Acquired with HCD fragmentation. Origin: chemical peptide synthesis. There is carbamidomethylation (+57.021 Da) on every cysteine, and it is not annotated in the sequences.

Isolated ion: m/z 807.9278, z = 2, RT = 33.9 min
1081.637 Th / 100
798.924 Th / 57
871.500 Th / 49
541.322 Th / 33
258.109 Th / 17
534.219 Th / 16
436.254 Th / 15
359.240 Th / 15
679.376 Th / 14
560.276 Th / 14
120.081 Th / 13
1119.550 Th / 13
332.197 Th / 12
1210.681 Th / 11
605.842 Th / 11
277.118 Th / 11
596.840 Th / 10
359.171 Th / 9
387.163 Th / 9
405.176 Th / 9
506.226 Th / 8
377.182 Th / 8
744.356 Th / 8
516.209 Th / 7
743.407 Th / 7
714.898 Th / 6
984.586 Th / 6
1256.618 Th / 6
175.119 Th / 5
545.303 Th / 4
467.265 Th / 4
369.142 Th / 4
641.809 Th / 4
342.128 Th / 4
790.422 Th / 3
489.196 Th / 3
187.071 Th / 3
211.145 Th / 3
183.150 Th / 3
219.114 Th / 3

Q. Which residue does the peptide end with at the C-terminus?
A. Arginine, i.e. R.

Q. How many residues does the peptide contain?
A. 15 amino acid residues.

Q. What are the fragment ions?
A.
175.12  y1
359.24  y3
545.30  y5
871.50  y8
436.25  y8²⁺
984.59  y9
1081.64  y10
541.32  y10²⁺
1210.68  y11
605.84  y11²⁺
679.38  y12²⁺
714.90  y13²⁺
743.41  y14²⁺
187.07  b2
258.11  b3
405.18  b4
534.22  b5
744.36  b7
1256.62  b12
596.84  y11-H2O²⁺
387.16  b4-H2O
516.21  b5-H2O
377.18  a4
506.23  a5
798.92  prec-H2O²⁺
183.15  internal PL-CO
211.15  internal PL
219.11  internal AF
277.12  internal FE
120.08  imm F

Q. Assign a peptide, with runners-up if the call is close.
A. EGAFEPLPTKADALR (confidence 0.99)

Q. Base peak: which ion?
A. Ion y10 is the peak at m/z 1081.637: the last 10 residues (PLPTKADALR), charge 1+.

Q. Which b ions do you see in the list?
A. b2, b3, b4, b5, b7 and b12.